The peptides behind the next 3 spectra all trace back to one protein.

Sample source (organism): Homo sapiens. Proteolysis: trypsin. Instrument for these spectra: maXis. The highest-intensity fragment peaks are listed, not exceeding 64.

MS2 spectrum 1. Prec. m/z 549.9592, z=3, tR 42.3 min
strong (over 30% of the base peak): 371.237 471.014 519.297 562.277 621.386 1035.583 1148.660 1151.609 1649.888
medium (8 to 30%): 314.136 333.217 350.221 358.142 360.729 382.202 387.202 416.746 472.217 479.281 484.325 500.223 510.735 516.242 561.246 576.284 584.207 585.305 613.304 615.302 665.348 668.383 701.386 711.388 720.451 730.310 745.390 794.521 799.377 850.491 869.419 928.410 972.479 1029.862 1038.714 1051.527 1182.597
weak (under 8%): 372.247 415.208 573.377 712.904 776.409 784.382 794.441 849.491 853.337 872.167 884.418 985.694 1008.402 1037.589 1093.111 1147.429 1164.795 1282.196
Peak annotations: y3 +VPR at 371.237, y4 +L at 484.325, y5 +H at 621.386, y6 +V at 720.451, y6++ at 360.729, y7 +E at 849.491, y8 +W at 1035.583, y9 +L at 1148.660, y11++ +SW at 711.388, b3 +PES at 314.136, b4 +W at 500.223, b5 +L at 613.304, b6 +W at 799.377, b7 +E at 928.410, a4 at 472.217, a5 at 585.305, internal VHL at 350.221, internal SWL at 387.202, internal ESWL at 516.242
Candidate sequences:
#1 PESWLWEVHLVPR	99%

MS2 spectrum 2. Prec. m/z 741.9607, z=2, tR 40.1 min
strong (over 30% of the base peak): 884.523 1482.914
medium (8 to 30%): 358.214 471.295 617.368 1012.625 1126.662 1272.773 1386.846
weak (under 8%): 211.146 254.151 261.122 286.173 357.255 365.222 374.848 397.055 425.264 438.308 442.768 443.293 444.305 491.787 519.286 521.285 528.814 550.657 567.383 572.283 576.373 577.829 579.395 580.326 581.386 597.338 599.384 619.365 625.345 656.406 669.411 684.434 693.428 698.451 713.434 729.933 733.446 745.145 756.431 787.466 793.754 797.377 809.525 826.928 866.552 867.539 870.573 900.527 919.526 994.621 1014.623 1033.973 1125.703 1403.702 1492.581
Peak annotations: y3 +PIK at 357.255, y5 +PY at 617.368, y7 +GI at 787.466, y8 +P at 884.523, y8++ at 442.768, y9 +K at 1012.625, y10 +L at 1125.703, y11 +F at 1272.773, y12++ +L at 693.428, b2 +PL at 211.146, b3 +F at 358.214, b4 +L at 471.295, b5 +K at 599.384, b8 +PGI at 866.552, b10 +PY at 1126.662, y6-NH3 at 713.434, b5-H2O at 581.386, b8-NH3++ at 425.264, precursor-NH3++ at 733.446, precursor at 1482.914, internal PY at 261.122
Candidate sequences:
#1 PLFLKPGIPYPIK	99%

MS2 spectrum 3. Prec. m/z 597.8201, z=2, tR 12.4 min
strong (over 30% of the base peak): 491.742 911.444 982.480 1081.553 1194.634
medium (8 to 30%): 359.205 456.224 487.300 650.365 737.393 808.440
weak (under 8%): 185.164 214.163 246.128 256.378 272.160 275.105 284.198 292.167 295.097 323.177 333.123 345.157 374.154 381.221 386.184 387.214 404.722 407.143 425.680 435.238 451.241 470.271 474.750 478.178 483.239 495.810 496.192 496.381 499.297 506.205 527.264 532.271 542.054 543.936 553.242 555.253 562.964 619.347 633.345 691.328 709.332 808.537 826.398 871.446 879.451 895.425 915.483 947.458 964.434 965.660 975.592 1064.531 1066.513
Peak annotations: y3 +PSR at 359.205, y4 +K at 487.300, y5 +Y at 650.365, y6 +S at 737.393, y7 +A at 808.440, y7++ at 404.722, y8 +C at 911.444, y8++ at 456.224, y9 +A at 982.480, y9++ at 491.742, y10 +V at 1081.553, b3 +IVA at 284.198, y4-NH3 at 470.271, y5-NH3 at 633.345, y10-NH3 at 1064.531, y10-H2O++ at 532.271, b6-H2O at 527.264, b9-H2O at 915.483, a2 at 185.164, precursor at 1194.634, internal YK at 292.167, internal ACAS at 333.123
Candidate sequences:
#1 IVACASYKPSR	99%

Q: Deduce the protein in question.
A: Complement C5 (C5, P01031).